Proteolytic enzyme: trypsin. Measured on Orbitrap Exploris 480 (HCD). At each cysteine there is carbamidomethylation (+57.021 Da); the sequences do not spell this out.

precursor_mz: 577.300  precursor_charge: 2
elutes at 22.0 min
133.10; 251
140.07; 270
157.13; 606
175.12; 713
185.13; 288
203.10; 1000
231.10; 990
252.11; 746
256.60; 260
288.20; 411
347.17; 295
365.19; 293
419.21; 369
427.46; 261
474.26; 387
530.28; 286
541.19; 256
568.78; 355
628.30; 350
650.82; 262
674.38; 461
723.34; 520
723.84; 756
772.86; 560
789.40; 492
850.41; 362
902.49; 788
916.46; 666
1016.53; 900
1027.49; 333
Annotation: y1 +R = 175.12, y4 +AVE = 474.26, y6 +SL = 674.38, y7 +D = 789.40, y8 +L = 902.49, y9 +N = 1016.53, b2 +HN = 252.11, b3 +L = 365.19, parent-17^2+ = 568.78
Candidate: HNLDSLAVER
ID confidence: very high
Mods: none | Elemental formula: C48H80N16O17 | Precursor neutral mass: 1152.585 Da